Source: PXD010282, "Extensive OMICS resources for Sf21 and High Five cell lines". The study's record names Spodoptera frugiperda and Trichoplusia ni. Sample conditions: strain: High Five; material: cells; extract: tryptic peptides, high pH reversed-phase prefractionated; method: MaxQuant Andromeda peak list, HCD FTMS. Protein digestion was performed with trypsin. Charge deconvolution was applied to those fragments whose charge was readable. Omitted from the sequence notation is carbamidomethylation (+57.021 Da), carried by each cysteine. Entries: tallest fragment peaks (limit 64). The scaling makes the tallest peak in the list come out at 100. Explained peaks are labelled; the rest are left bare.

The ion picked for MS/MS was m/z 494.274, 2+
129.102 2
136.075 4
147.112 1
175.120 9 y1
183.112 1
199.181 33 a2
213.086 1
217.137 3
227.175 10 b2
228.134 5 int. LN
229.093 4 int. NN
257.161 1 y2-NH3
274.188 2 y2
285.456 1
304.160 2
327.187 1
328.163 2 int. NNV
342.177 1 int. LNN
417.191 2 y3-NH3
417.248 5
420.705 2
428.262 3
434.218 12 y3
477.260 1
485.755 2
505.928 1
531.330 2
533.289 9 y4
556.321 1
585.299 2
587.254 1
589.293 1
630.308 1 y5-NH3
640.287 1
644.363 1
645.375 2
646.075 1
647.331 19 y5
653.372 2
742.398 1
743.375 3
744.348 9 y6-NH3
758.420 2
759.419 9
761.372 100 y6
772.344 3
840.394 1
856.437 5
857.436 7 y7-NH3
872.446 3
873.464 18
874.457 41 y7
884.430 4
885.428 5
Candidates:
#1 ILNNVCVR | secure
Modified residues: only the fixed ones | Calculated monoisotopic mass: 986.5331 Da | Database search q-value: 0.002 | Residues whose order the peaks leave open: none